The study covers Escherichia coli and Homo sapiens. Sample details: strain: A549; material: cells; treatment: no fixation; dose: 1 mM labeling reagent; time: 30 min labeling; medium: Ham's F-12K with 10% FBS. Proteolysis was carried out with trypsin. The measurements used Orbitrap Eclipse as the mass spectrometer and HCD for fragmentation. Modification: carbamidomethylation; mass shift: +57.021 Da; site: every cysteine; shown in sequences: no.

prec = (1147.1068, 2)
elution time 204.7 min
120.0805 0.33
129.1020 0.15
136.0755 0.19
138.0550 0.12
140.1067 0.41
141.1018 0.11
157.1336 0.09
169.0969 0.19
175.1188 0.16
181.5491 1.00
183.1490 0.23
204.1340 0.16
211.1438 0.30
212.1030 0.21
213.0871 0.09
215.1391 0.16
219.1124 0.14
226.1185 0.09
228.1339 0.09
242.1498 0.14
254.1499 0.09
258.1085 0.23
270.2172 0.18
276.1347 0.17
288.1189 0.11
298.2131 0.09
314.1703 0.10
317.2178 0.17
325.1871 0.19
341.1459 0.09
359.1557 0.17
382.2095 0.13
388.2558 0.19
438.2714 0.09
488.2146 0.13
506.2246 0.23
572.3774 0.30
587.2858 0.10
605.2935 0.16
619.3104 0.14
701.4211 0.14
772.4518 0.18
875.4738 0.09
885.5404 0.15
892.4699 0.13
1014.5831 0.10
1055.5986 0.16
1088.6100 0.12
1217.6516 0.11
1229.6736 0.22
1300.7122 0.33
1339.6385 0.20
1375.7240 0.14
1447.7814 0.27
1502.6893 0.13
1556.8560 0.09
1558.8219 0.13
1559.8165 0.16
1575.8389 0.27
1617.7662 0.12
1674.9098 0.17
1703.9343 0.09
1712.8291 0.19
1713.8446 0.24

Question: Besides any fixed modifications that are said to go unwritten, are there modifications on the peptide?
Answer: Yes; propionylation on K17.

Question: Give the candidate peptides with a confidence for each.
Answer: ITGEAFVQFASQELAEK[+56.0262]ALGK, 90%

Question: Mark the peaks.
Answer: y2 204.13, y3 317.22, y4 388.26, y5 572.38, y6 701.42, y7 772.45, y8 885.54, y9 1014.58, y11 1229.67, y12 1300.71, y13 1447.78, y14 1575.84, y15 1674.91, b2 215.14, b6 619.31, y1-H2O 129.10, y14-NH3 1558.82, b3-H2O 254.15, internal-ALG 242.15, internal-GEA 258.11, internal-TGE 288.12, internal-ELA 314.17, internal-TGEA 359.16, Imm-F 120.08, y14-NH3 iso1 1559.82